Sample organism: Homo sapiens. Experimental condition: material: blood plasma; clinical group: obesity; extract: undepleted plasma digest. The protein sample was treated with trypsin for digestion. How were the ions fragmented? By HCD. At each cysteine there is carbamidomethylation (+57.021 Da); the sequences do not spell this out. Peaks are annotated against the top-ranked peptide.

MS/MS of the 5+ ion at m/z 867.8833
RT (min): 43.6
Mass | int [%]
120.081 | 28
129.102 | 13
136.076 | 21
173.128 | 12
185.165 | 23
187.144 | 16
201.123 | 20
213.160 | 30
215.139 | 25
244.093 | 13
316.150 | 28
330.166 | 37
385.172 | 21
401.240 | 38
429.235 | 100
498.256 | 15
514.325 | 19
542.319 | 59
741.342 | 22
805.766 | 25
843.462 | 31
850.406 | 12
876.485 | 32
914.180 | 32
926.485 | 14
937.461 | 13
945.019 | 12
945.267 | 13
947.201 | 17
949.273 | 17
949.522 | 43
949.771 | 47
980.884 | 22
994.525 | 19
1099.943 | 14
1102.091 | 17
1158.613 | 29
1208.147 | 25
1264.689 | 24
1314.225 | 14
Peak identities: y7 850.406, y16++ 994.525, y19++ +NTI 1158.613, y20++ +V 1208.147, y20+++ 805.766, y21++ +L 1264.689, y21+++ 843.462, y22++ +V 1314.225, y22+++ 876.485, y23+++ +L 914.180, y24+++ +V 947.201, y25+++ +T 980.884, b2 +IT 215.139, b3 +D 330.166, b4 +V 429.235, b5 +I 542.319, b9 926.485, a2 187.144, a4 401.240, a5 514.325, internal TV-CO 173.128, internal VI-CO 185.165, internal TV 201.123, internal VI 213.160, internal NE 244.093, internal TDV 316.150, internal PSEA 385.172, internal PSEAI 498.256, F immonium 120.081, Y immonium 136.076
Peptide call: ITDVIPSEAINELTVLVLVNTIYFKGLWKSKFSPENTR
Match probability: 0.90
Next best: n/a
Molecular formula: C201H320N48O58
Calculated monoisotopic mass: 4334.3566 Da
Precursor error: +5.4 ppm
Matched intensity: 79%
Backbone bonds with an ion: 14 of 37
Source protein: Antithrombin-III (SERPINC1, P01008)
Protein positions: 230-267
Protein's organism: Homo sapiens
Neutral mass: 4334.380 Da
Residues the ladder does not order: I1-T2, P6-A9, I10-L13, N20-I22, Y23-K31, F32-R38